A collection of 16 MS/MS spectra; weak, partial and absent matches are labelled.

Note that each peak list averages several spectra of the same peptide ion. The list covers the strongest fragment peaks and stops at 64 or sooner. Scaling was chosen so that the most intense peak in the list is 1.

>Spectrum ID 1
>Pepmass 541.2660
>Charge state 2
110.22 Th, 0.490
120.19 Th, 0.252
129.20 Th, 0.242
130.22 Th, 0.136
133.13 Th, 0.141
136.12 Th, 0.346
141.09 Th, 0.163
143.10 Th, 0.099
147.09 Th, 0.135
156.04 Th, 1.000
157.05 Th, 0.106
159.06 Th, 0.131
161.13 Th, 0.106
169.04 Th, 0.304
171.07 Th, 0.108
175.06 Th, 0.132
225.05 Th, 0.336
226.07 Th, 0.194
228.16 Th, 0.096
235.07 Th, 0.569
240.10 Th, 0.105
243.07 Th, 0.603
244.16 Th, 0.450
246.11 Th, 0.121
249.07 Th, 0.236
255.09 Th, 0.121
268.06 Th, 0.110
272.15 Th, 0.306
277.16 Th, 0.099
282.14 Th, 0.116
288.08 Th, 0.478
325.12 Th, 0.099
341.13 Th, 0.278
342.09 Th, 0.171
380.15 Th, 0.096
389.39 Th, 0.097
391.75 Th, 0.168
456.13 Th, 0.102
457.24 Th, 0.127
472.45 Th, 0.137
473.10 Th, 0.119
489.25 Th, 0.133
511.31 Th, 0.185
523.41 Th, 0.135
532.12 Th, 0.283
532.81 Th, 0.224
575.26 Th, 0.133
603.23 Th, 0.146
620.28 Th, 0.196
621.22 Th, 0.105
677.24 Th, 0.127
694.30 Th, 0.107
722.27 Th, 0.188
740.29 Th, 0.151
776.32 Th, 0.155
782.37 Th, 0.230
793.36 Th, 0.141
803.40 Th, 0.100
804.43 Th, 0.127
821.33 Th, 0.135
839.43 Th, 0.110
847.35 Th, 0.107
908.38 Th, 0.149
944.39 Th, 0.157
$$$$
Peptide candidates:
  HPAVGMFVSH | 0.99
Molecular formula: C49H72N14O12S
Backbone bonds with an ion: 9 of 9
Peak annotations: 156.04 [y1+] | 243.07 [y2+] | 489.25 [y4+] | 620.28 [y5+] | 677.24 [y6+] | 776.32 [y7+] | 847.35 [y8+] | 944.39 [y9+] | 235.07 [b2+] | 740.29 [b7+] | 839.43 [b8+] | 225.05 [y2-H2O+] | 288.08 [b3-H2O+] | 575.26 [b6-H2O+] | 722.27 [b7-H2O+] | 821.33 [b8-H2O+] | 908.38 [b9-H2O+] | 532.12 [precursor-H2O++] | 120.19 [Imm-F] | 621.22 [y5+ iso1]

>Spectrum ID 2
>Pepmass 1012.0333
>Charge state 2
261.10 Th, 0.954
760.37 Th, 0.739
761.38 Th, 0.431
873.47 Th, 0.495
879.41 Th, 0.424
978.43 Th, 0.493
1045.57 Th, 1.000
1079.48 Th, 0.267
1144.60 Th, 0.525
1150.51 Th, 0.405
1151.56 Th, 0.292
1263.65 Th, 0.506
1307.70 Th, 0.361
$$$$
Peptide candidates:
  KISEEEYVTAIKEEINK | 0.99
Molecular formula: C89H147N21O32
Backbone bonds with an ion: 7 of 16
Peak annotations: 261.10 [y2+] | 760.37 [y6+] | 873.47 [y7+] | 1045.57 [y9+] | 1144.60 [y10+] | 1307.70 [y11+] | 879.41 [b7+] | 978.43 [b8+] | 1079.48 [b9+] | 1150.51 [b10+] | 1263.65 [b11+] | 761.38 [y6+ iso1] | 1151.56 [b10+ iso1]

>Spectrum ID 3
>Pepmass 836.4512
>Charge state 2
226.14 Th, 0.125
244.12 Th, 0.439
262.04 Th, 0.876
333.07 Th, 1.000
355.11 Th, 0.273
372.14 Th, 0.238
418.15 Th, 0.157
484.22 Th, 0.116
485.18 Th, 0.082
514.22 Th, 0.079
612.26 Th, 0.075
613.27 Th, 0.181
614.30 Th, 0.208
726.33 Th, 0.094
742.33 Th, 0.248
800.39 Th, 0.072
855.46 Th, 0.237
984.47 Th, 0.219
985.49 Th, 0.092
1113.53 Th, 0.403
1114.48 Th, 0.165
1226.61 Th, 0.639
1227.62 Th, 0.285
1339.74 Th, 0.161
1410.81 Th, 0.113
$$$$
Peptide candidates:
  FNAILEELQIEQPK | 0.99
Molecular formula: C76H122N18O24
Backbone bonds with an ion: 10 of 13
Peak annotations: 244.12 [y2+] | 372.14 [y3+] | 614.30 [y5+] | 742.33 [y6+] | 855.46 [y7+] | 984.47 [y8+] | 1113.53 [y9+] | 1226.61 [y10+] | 1339.74 [y11+] | 1410.81 [y12+] | 262.04 [b2+] | 333.07 [b3+] | 226.14 [y2-H2O+] | 355.11 [y3-NH3+] | 484.22 [y4-NH3+] | 800.39 [b7-NH3+] | 418.15 [a4+] | 985.49 [y8+ iso1] | 1114.48 [y9+ iso1] | 1227.62 [y10+ iso1]

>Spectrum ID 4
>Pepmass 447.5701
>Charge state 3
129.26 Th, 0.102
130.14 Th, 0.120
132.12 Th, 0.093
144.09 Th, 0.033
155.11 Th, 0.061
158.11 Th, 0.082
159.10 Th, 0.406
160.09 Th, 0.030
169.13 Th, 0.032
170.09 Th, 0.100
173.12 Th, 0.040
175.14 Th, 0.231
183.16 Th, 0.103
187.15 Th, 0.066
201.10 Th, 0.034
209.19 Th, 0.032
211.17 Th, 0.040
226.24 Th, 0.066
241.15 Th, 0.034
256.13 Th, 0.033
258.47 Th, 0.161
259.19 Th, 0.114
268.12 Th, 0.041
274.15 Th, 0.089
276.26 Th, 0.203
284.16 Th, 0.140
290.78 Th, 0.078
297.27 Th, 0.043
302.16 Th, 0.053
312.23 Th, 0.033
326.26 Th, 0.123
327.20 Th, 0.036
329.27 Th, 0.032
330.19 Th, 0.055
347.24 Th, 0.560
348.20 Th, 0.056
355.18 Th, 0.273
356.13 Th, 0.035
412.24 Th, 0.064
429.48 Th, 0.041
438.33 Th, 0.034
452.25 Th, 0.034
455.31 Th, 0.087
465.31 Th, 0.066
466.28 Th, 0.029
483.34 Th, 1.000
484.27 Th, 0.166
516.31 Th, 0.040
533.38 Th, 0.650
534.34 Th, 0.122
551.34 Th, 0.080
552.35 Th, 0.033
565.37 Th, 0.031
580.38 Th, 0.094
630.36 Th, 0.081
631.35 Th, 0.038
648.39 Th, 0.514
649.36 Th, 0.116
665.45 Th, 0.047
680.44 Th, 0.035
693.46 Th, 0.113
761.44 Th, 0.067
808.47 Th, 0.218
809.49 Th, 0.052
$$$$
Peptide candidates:
  KPGEAPLDWATR | 0.99
Molecular formula: C60H93N17O18
Backbone bonds with an ion: 9 of 11
Peak annotations: 175.14 [y1+] | 276.26 [y2+] | 347.24 [y3+] | 533.38 [y4+] | 648.39 [y5+] | 761.44 [y6+] | 226.24 [b2+] | 412.24 [b4+] | 483.34 [b5+] | 580.38 [b6+] | 290.78 [b6++] | 693.46 [b7+] | 808.47 [b8+] | 158.11 [y1-NH3+] | 259.19 [y2-NH3+] | 329.27 [y3-H2O+] | 330.19 [y3-NH3+] | 516.31 [y4-NH3+] | 630.36 [y5-H2O+] | 209.19 [b2-NH3+] | 455.31 [a5+] | 159.10 [Imm-W] | 484.27 [b5+ iso1] | 534.34 [y4+ iso1] | 649.36 [y5+ iso1] | 809.49 [b8+ iso1]

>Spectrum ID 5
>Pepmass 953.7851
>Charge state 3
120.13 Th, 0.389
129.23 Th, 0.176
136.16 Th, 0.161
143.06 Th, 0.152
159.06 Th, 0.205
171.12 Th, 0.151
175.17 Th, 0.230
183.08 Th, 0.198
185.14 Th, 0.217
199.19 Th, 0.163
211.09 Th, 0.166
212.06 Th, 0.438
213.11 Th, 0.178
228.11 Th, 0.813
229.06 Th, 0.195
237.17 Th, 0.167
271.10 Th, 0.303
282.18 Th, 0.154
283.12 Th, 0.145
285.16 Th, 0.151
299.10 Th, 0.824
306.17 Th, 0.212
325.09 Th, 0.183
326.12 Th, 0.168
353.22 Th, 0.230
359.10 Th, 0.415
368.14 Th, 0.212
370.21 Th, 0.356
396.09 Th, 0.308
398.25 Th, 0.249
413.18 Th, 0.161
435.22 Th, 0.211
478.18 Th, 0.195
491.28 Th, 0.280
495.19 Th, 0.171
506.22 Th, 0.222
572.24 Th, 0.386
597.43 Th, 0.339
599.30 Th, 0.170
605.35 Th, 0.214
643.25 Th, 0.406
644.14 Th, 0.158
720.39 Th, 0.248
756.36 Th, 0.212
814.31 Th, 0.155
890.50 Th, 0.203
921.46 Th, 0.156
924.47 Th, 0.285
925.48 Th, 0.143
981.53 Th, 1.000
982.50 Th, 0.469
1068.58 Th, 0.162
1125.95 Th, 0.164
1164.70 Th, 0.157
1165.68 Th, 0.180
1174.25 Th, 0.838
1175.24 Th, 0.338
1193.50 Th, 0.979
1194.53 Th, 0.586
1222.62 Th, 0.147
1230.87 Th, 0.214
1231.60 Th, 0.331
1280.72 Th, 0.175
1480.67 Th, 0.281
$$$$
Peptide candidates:
  GGLAVNPN[+0.9840]FFVDFGTEPDGPALAHEMR | 0.70
  GGLAVN[+0.9840]PNFFVDFGTEPDGPALAHEMR | 0.25
Peak annotations for the first candidate: 175.17 [y1+] | 306.17 [y2+] | 435.22 [y3+] | 572.24 [y4+] | 643.25 [y5+] | 756.36 [y6+] | 924.47 [y8+] | 981.53 [y9+] | 491.28 [y9++] | 1193.50 [y11+] | 597.43 [y11++] | 1480.67 [y14+] | 814.31 [y15++] | 921.46 [y17++] | 1068.58 [y19++] | 1125.95 [y20++] | 1174.25 [y21++] | 1231.60 [y22++] | 228.11 [b3+] | 299.10 [b4+] | 398.25 [b5+] | 1165.68 [y21-H2O++] | 1222.62 [y22-H2O++] | 495.19 [b6-NH3+] | 370.21 [a5+] | 120.13 [Imm-F] | 644.14 [y5+ iso1] | 925.48 [y8+ iso1] | 982.50 [y9+ iso1] | 1194.53 [y11+ iso1]

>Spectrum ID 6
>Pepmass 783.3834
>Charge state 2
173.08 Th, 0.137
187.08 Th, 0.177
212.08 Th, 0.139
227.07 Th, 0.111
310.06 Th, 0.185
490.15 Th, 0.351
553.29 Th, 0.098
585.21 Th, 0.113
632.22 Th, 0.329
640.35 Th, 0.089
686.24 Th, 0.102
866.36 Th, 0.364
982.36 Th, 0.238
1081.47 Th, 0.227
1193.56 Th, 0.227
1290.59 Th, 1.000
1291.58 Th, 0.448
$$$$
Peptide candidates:
  FQPLVDYAAAGNGDK | 0.90
Molecular formula: C70H104N18O23
Backbone bonds with an ion: 6 of 14
Peak annotations: 490.15 [y5+] | 632.22 [y7+] | 866.36 [y9+] | 1193.56 [y12+] | 1290.59 [y13+] | 585.21 [b5+] | 686.24 [y8-NH3+] | 1291.58 [y13+ iso1]

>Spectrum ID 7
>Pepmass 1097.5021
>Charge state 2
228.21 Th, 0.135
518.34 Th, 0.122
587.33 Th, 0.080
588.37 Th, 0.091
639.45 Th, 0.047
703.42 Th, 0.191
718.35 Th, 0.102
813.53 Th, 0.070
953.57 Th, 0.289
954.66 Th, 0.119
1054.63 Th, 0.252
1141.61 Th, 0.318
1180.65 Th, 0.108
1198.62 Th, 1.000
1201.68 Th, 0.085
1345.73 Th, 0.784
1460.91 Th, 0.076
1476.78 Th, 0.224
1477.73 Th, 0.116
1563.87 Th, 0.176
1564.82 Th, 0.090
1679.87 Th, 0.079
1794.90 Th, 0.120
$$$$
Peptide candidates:
  ISSIDDSMFGSTSYLSEQAR | 0.90
Molecular formula: C92H144N24O36S
Backbone bonds with an ion: 8 of 19
Peak annotations: 703.42 [y6+] | 953.57 [y8+] | 1054.63 [y9+] | 1141.61 [y10+] | 1198.62 [y11+] | 1345.73 [y12+] | 1476.78 [y13+] | 1563.87 [y14+] | 718.35 [b7+] | 228.21 [y2-H2O+] | 1180.65 [y11-H2O+] | 954.66 [y8+ iso1] | 1477.73 [y13+ iso1] | 1564.82 [y14+ iso1]

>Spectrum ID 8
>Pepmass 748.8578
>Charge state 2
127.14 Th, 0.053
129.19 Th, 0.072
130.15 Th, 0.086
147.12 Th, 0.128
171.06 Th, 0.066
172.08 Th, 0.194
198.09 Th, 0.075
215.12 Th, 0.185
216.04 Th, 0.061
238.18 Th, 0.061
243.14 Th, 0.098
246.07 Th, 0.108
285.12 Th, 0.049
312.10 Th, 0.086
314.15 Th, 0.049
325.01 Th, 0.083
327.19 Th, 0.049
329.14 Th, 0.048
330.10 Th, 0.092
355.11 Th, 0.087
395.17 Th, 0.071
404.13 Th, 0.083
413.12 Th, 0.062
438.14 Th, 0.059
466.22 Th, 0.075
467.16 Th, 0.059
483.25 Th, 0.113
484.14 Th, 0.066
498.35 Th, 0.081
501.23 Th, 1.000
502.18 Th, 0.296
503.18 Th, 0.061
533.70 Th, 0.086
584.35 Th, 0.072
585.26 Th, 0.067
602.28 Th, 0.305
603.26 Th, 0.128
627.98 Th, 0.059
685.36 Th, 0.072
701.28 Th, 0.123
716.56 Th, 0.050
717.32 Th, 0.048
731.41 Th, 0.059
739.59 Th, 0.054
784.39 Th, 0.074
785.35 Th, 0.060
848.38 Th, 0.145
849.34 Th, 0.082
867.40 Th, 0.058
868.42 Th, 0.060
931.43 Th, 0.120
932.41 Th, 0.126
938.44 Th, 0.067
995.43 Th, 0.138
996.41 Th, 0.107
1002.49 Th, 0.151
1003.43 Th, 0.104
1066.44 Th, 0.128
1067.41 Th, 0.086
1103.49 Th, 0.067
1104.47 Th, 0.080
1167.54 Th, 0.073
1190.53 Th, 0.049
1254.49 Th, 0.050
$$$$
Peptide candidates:
  GGGASTAM[+15.9949]M[+15.9949]VTPGTVK | 0.99
Molecular formula: C60H105N17O23S2
Backbone bonds with an ion: 12 of 15
Peak annotations: 147.12 [y1+] | 246.07 [y2+] | 404.13 [y4+] | 501.23 [y5+] | 602.28 [y6+] | 701.28 [y7+] | 848.38 [y8+] | 995.43 [y9+] | 498.35 [y9++] | 1066.44 [y10+] | 533.70 [y10++] | 1167.54 [y11+] | 1254.49 [y12+] | 627.98 [y12++] | 172.08 [b3+] | 243.14 [b4+] | 330.10 [b5+] | 502.18 [b7+] | 329.14 [y3-H2O+] | 483.25 [y5-H2O+] | 312.10 [b5-H2O+] | 413.12 [b6-H2O+] | 215.12 [a4+] | 867.40 [a10+] | 503.18 [b7+ iso1] | 603.26 [y6+ iso1] | 849.34 [y8+ iso1] | 1067.41 [y10+ iso1]

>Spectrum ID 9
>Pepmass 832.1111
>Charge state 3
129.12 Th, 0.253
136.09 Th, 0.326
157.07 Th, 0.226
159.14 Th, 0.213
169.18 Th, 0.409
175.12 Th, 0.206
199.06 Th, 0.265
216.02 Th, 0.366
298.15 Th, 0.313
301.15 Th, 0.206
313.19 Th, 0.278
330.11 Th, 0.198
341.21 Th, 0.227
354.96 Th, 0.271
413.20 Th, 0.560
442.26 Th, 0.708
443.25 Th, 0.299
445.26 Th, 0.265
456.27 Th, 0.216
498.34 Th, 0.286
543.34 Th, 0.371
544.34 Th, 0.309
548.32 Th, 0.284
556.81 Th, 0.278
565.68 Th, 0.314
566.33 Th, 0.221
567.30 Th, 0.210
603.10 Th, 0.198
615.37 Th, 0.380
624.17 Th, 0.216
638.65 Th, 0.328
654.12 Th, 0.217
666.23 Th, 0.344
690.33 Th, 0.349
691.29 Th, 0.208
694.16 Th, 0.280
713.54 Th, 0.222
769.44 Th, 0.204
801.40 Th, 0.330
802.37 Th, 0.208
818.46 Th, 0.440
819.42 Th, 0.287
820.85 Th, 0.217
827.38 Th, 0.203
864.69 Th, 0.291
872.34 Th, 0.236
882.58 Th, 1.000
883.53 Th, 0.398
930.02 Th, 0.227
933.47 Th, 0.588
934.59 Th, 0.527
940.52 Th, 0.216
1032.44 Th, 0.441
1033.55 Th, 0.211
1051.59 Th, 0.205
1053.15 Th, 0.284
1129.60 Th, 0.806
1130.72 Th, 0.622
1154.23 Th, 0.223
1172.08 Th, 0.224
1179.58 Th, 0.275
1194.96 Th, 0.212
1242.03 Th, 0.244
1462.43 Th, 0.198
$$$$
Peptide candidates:
  KLLDELGIPAEDAPVDQFTPLGR | 0.99
Molecular formula: C112H180N28O36
Backbone bonds with an ion: 11 of 22
Peak annotations: 175.12 [y1+] | 442.26 [y4+] | 543.34 [y5+] | 690.33 [y6+] | 818.46 [y7+] | 933.47 [y8+] | 1032.44 [y9+] | 1129.60 [y10+] | 769.44 [b7+] | 882.58 [b8+] | 1179.58 [b11+] | 157.07 [y1-H2O+] | 801.40 [y7-NH3+] | 802.37 [y7-NH3+ iso1] | 819.42 [y7+ iso1] | 883.53 [b8+ iso1] | 1130.72 [y10+ iso1]

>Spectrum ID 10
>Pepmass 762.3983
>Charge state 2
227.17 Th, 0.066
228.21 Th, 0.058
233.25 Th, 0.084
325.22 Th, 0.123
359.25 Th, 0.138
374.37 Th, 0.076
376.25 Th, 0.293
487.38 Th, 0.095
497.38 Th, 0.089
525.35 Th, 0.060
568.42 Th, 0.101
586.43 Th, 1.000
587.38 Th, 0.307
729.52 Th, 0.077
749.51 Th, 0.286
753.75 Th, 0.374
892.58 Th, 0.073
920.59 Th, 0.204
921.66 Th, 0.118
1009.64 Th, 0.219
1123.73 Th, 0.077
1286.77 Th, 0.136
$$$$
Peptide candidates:
  HTYIFLYPLNDK | 0.90
Molecular formula: C74H106N16O19
Backbone bonds with an ion: 4 of 11
Peak annotations: 376.25 [y3+] | 586.43 [y5+] | 749.51 [y6+] | 1009.64 [y8+] | 359.25 [y3-NH3+] | 568.42 [y5-H2O+] | 497.38 [b4-H2O+] | 920.59 [b7-H2O+] | 374.37 [a3+] | 487.38 [a4+] | 753.75 [precursor-H2O++] | 587.38 [y5+ iso1] | 921.66 [b7-H2O+ iso1]

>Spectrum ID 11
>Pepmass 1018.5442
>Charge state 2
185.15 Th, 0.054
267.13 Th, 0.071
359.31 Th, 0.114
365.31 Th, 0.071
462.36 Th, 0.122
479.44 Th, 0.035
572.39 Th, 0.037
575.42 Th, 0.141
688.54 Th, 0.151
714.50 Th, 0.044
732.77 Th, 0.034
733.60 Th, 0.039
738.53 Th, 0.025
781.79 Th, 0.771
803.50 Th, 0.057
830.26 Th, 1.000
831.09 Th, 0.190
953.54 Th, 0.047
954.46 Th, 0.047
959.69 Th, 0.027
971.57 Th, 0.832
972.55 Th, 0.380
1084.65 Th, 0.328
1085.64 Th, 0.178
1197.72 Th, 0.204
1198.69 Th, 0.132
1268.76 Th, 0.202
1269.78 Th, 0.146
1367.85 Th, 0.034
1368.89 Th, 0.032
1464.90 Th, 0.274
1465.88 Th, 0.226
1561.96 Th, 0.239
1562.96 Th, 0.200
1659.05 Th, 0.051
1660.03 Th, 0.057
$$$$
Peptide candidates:
  FETPPPVAILPAGTGNDLAR | 0.99
Molecular formula: C92H146N24O28
Backbone bonds with an ion: 10 of 19
Peak annotations: 359.31 [y3+] | 803.50 [y8+] | 971.57 [y10+] | 1084.65 [y11+] | 1197.72 [y12+] | 1268.76 [y13+] | 1367.85 [y14+] | 1464.90 [y15+] | 1561.96 [y16+] | 781.79 [y16++] | 1659.05 [y17+] | 830.26 [y17++] | 572.39 [b5+] | 953.54 [y10-H2O+] | 1660.03 [b17-H2O+] | 972.55 [y10+ iso1] | 1085.64 [y11+ iso1] | 1198.69 [y12+ iso1] | 1269.78 [y13+ iso1] | 1368.89 [y14+ iso1] | 1465.88 [y15+ iso1]

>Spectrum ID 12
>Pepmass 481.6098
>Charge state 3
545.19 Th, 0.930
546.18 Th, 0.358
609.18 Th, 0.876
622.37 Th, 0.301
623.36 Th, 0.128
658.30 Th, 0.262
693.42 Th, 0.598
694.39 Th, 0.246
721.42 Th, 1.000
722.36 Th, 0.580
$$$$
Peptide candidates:
  ILRPGLAISEM[+15.9949]AR | 0.60
Peak annotations: 609.18 [y5+] | 721.42 [b7+]

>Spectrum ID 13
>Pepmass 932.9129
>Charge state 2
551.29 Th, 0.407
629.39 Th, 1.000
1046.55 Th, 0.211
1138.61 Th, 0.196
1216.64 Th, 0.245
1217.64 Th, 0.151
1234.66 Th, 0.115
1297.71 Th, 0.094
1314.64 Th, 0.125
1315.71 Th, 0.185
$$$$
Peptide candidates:
  HGAADVGLSSSSS[+79.9663]PAAASGR | 0.40
  HGAADVGLSSS[+79.9663]SSPAAASGR | 0.05
  HGAADVGLSS[+79.9663]SSSPAAASGR | 0.05
Peak annotations for the first candidate: 629.39 [y7+] | 1314.64 [y14+] | 551.29 [b6+] | 1046.55 [y12-H3PO4+] | 1216.64 [y14-H3PO4+] | 1297.71 [y14-NH3+] | 1315.71 [y15-H3PO4+] | 1138.61 [b13-H3PO4+] | 1217.64 [y14-H3PO4+ iso1]

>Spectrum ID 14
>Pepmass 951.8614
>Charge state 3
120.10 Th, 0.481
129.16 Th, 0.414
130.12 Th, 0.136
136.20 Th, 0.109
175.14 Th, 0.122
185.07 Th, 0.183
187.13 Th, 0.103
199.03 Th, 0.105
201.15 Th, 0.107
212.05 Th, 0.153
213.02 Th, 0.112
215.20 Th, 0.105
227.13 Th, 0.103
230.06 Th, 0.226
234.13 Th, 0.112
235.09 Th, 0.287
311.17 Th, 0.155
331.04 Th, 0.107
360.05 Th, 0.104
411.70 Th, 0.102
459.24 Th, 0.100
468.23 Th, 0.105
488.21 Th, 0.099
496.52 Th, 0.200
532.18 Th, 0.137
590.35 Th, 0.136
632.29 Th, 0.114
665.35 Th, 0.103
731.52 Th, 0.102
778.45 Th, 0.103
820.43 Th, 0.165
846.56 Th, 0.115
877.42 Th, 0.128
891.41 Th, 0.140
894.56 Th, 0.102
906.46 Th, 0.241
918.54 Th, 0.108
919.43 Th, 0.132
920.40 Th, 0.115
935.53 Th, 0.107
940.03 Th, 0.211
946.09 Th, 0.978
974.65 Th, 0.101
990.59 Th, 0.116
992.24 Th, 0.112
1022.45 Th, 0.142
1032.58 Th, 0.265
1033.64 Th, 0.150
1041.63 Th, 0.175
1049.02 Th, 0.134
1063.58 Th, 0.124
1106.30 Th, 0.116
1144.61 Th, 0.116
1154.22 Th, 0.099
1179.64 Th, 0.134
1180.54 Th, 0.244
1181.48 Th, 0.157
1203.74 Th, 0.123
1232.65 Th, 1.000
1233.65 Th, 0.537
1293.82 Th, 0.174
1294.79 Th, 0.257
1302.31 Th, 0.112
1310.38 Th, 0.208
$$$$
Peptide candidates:
  HPNVVQFLGAVTETKPLMLITEFLR | 0.99
Molecular formula: C132H213N33O35S
Backbone bonds with an ion: 15 of 24
Peak annotations: 175.14 [y1+] | 665.35 [y5+] | 778.45 [y6+] | 891.41 [y7+] | 1022.45 [y8+] | 1232.65 [y10+] | 731.52 [y12++] | 846.56 [y14++] | 1154.22 [y20++] | 1203.74 [y21++] | 1310.38 [y23++] | 235.09 [b2+] | 411.70 [b7++] | 935.53 [b8+] | 468.23 [b8++] | 1063.58 [b10+] | 532.18 [b10++] | 632.29 [b12++] | 331.04 [b3-H2O+] | 1144.61 [b11-H2O+] | 946.09 [precursor-H2O+++] | 120.10 [Imm-F] | 1233.65 [y10+ iso1]

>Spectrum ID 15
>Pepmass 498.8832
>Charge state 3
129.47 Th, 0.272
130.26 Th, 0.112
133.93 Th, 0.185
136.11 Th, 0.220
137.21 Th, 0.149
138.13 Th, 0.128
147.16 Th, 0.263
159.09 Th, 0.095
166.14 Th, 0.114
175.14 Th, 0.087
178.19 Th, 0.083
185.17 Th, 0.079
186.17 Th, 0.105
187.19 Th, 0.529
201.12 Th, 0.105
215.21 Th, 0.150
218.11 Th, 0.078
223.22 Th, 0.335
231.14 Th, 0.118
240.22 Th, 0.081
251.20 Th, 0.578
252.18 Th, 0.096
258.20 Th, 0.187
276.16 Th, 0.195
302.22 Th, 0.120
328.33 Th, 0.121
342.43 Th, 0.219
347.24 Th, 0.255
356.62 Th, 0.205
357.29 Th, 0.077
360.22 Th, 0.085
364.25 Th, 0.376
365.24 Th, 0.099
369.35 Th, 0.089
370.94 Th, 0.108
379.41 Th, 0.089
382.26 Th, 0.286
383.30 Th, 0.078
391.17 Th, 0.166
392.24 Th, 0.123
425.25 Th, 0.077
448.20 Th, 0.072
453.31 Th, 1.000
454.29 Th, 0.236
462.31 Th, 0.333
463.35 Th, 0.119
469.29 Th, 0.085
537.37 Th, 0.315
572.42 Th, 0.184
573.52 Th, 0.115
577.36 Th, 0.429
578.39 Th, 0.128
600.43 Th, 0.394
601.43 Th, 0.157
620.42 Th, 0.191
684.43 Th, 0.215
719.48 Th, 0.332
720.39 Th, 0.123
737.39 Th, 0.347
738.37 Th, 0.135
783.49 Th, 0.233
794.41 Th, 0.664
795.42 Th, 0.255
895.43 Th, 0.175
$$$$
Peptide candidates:
  HLMAFTGC[+57.0215]DDAEK | 0.99
Molecular formula: C62H95N17O22S2
Backbone bonds with an ion: 11 of 12
Peak annotations: 147.16 [y1+] | 276.16 [y2+] | 347.24 [y3+] | 462.31 [y4+] | 577.36 [y5+] | 737.39 [y6+] | 369.35 [y6++] | 794.41 [y7+] | 895.43 [y8+] | 448.20 [y8++] | 251.20 [b2+] | 382.26 [b3+] | 453.31 [b4+] | 600.43 [b5+] | 258.20 [y2-H2O+] | 364.25 [b3-H2O+] | 342.43 [b6-H2O++] | 370.94 [b7-H2O++] | 223.22 [a2+] | 425.25 [a4+] | 572.42 [a5+] | 365.24 [b3-H2O+ iso1] | 383.30 [b3+ iso1] | 454.29 [b4+ iso1] | 463.35 [y4+ iso1] | 578.39 [y5+ iso1] | 601.43 [b5+ iso1] | 738.37 [y6+ iso1] | 795.42 [y7+ iso1]

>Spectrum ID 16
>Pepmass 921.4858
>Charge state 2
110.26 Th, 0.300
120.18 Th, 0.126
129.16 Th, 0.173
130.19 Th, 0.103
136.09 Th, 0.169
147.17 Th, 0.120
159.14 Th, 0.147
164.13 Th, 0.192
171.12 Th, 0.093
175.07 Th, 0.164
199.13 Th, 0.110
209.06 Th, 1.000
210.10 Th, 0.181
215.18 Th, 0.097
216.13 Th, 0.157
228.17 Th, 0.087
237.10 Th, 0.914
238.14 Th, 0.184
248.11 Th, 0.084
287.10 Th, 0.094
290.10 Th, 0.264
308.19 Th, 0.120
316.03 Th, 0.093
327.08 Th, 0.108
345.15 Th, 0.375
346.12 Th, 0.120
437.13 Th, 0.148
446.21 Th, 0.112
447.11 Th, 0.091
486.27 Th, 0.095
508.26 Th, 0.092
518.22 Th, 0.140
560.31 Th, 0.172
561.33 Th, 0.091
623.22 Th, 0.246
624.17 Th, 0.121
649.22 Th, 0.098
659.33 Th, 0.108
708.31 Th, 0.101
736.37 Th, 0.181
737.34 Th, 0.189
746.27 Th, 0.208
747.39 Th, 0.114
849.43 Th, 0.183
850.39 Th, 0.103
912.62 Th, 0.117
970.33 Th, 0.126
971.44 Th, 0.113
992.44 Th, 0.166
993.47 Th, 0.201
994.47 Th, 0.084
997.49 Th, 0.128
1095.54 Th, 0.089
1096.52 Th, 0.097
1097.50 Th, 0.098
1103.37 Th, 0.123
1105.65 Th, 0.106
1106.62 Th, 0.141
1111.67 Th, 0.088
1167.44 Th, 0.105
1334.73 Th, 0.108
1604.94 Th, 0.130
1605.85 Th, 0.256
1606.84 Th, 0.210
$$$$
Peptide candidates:
  HVAEADIIFVSVN[+0.9840]TPTK | 0.99
Molecular formula: C83H132N20O27
Backbone bonds with an ion: 12 of 16
Peak annotations: 147.17 [y1+] | 248.11 [y2+] | 345.15 [y3+] | 446.21 [y4+] | 747.39 [y7+] | 993.47 [y9+] | 1106.62 [y10+] | 1334.73 [y12+] | 1605.85 [y15+] | 237.10 [b2+] | 308.19 [b3+] | 437.13 [b4+] | 508.26 [b5+] | 623.22 [b6+] | 736.37 [b7+] | 849.43 [b8+] | 1095.54 [b10+] | 129.16 [y1-H2O+] | 290.10 [b3-H2O+] | 209.06 [a2+] | 708.31 [a7+] | 912.62 [precursor-H2O++] | 120.18 [Imm-F] | 624.17 [b6+ iso1] | 850.39 [b8+ iso1] | 994.47 [y9+ iso1] | 1606.84 [y15+ iso1]

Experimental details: The sample comes from Zea mays. Fragmented using HCD. Expect fragment mass errors of up to 0.5 m/z.